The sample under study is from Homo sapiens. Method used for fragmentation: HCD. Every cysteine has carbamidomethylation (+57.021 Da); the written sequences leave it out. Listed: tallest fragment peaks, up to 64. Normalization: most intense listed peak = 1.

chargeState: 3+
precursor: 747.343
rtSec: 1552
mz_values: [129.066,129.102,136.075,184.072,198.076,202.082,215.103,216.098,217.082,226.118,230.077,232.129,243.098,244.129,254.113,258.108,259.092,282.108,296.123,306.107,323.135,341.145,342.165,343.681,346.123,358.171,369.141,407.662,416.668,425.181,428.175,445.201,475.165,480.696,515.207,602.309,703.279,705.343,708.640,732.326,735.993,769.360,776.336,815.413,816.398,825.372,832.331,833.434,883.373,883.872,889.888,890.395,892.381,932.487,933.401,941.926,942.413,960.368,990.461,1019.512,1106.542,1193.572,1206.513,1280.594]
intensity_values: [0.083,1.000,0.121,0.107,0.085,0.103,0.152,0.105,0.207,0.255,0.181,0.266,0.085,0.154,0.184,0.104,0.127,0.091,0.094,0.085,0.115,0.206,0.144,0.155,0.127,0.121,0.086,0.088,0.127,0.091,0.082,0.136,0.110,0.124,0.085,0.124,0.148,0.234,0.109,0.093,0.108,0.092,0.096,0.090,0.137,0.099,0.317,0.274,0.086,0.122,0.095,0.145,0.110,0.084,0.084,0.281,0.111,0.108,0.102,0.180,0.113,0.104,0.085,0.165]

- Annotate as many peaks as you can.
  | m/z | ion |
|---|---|
| 202.082 | a2 |
| 215.103 | y2-NH3 |
| 230.077 | b2 |
| 232.129 | y2 |
| 341.145 | b3-NH3 |
| 346.123 | internal SEE |
| 358.171 | b3 |
| 407.662 | b7-H2O^2 |
| 416.668 | b7^2 |
| 428.175 | b4-NH3 |
| 445.201 | b4 |
| 475.165 | internal SEEE |
| 480.696 | b8^2 |
| 515.207 | b9-H2O^2 |
| 703.279 | b6 |
| 705.343 | y6 |
| 769.360 | y14^2 |
| 815.413 | y7-H2O |
| 816.398 | y7-NH3 |
| 825.372 | y15-NH3^2 |
| 832.331 | b7 |
| 833.434 | y7 |
| 889.888 | y16-NH3^2 |
| 890.395 | y16-NH3^2+i |
| 932.487 | y8 |
| 933.401 | y17-NH3^2 |
| 941.926 | y17^2 |

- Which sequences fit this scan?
  1. NDKSEEEQSSSSVKKDETNV - 99%

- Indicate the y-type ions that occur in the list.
  y2, y6, y7, y8, y14 and y17.

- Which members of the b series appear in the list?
  b2, b3, b4, b6, b7 and b8.